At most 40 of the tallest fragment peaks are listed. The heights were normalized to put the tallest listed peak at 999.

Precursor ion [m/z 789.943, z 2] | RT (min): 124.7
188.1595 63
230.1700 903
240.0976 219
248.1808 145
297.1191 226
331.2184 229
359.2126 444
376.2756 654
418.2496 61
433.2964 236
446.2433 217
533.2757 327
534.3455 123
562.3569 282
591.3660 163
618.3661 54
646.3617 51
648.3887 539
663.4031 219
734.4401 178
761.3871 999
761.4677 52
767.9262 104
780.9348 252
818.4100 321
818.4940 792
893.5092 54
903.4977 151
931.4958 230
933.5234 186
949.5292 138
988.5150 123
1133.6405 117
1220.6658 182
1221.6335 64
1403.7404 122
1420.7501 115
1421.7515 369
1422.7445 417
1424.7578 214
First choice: (tmt)-ESSLDGLGGTGK(tmt)
Probability correct: 99%
Modifications: a TMT 6/10/11-plex tag on the N-terminus and a TMT 6/10/11-plex tag on K12 | Theoretical neutral mass: 1577.8666 Da | Share of listed intensity explained: 72% | Backbone bonds with an ion: 11 of 11 | Precursor neutral mass: 1577.871 Da | Residues whose order the peaks leave open: none
Identified fragments: 376.2756 = y1; 433.2964 = y2; 534.3455 = y3; 591.3660 = y4; 648.3887 = y5; 761.4677 = y6; 818.4940 = y7; 933.5234 = y8; 1133.6405 = y10; 1220.6658 = y11; 359.2126 = b1; 446.2433 = b2; 533.2757 = b3; 646.3617 = b4; 761.3871 = b5; 818.4100 = b6; 931.4958 = b7; 988.5150 = b8; 331.2184 = a1; 418.2496 = a2; 618.3661 = a4; 903.4977 = a7; 780.9348 = precursor-H2O++; 230.1700 = intact tag

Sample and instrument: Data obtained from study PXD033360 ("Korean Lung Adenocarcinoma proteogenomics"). Source organism: Homo sapiens. Sample conditions: material: lung tissue; clinical group: never-smoker lung adenocarcinoma without EGFR or ALK alteration; extract: tryptic peptides, high-pH reversed-phase fraction, global proteome; fraction: 7. Digested with trypsin. Fragmentation: HCD; instrument: Q Exactive.